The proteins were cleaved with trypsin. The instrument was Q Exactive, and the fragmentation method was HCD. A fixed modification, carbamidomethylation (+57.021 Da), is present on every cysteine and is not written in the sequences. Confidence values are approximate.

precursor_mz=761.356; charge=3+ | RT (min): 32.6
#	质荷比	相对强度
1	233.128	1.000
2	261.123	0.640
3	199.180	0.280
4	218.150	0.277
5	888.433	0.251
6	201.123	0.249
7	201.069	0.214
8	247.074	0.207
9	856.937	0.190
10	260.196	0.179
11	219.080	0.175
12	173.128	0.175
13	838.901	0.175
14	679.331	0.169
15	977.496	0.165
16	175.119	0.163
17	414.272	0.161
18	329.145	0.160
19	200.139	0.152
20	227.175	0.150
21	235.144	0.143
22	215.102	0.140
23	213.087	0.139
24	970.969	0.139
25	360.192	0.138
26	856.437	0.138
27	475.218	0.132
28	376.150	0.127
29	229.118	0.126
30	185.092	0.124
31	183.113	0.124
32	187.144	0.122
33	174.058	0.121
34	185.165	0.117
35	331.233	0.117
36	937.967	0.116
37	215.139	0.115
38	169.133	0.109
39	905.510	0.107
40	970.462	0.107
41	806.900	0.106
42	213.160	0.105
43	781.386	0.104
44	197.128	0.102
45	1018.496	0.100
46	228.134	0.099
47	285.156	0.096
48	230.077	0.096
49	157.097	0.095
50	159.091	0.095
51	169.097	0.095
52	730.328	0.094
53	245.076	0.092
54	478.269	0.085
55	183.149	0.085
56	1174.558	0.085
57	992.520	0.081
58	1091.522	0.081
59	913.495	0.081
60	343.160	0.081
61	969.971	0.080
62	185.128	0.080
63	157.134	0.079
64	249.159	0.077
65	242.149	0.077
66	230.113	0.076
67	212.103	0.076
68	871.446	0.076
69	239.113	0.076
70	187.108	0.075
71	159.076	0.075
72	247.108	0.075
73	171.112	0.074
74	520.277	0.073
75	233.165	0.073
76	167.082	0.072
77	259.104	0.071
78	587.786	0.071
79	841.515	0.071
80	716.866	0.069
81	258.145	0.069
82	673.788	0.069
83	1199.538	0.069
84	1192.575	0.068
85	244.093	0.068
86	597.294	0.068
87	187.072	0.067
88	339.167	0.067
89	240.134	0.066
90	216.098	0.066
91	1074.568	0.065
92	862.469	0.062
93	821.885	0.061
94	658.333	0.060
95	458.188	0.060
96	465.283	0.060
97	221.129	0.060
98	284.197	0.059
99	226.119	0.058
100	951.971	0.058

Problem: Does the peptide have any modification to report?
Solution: Yes, namely oxidation on M17.

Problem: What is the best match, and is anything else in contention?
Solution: MDPYVDEFQDHGASLVM[Oxidation]IAK [99%]

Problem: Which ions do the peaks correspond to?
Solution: 200.139 [y2-H2O]; 201.123 [y2-NH3]; 218.150 [y2]; 219.080 [a2]; 247.074 [b2]; 331.233 [y3]; 414.272 [y4-CH4SO]; 478.269 [y4]; 679.331 [y18 3+]; 716.866 [y13 2+]; 781.386 [y14 2+]; 806.900 [y15-CH4SO 2+]; 838.901 [y15 2+]; 841.515 [y9-CH4SO]; 856.437 [y16-CH4SO 2+]; 856.937 [y16-CH4SO 2+ isotope]; 888.433 [y16 2+]; 905.510 [y9]; 937.967 [y17-CH4SO 2+]; 969.971 [y17 2+]; 1018.496 [y18 2+]